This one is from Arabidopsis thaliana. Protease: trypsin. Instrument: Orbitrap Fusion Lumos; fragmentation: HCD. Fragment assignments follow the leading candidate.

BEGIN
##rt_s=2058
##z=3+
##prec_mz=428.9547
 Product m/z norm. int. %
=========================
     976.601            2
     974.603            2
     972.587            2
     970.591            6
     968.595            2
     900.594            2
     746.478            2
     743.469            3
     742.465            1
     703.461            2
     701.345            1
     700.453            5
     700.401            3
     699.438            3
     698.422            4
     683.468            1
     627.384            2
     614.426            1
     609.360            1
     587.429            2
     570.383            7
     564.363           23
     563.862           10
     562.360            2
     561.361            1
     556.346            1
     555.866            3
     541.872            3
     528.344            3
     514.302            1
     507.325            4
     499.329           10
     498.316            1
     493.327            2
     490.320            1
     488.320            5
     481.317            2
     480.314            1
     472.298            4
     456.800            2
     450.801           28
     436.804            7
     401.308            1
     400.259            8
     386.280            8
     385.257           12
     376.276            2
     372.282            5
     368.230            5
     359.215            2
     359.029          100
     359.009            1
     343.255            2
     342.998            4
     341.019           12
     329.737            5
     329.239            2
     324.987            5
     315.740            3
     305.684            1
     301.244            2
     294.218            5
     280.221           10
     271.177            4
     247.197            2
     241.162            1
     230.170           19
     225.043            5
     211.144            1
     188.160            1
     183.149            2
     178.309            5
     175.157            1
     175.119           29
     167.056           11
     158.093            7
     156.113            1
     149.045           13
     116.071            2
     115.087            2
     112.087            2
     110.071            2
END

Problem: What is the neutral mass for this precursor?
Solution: 1283.842 Da, from (m/z − 1.00728) × 3.

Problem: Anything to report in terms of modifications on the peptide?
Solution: Yes. The peptide carries the following: a TMT 6/10/11-plex tag on the N-terminus and a TMT 6/10/11-plex tag on K1.

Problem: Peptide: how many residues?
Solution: 7 residues.

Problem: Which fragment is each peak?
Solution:
175.12 → y1
385.26 → y3
514.30 → y4
627.38 → y5
698.42 → y6
587.43 → b1
294.22 → b1^2+
329.74 → b2^2+
386.28 → b3^2+
900.59 → b4
450.80 → b4^2+
499.33 → b5^2+
555.87 → b6^2+
158.09 → y1-NH3
271.18 → y2-NH3
368.23 → y3-NH3
305.68 → y5-NH3^2+
490.32 → b5-H2O^2+
112.09 → imm R-NH3
230.17 → cleaved tag

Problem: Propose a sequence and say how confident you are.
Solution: [TMT6plex]-K[TMT6plex]ALEPLR, probability 90%

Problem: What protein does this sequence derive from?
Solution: Bifunctional aspartate aminotransferase and glutamate/aspartate-prephenate aminotransferase (PAT, Q9SIE1), residues 464 to 470 (shared; other genes: 1).

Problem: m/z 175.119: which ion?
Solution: Ion: y1. m/z: 175.119. Corresponds to the last residue (R), charge 1+.

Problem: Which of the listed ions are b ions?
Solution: b1, b2, b3, b4, b5 and b6.

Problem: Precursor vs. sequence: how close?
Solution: Calculated m/z: 428.9516; error: +7.1 ppm.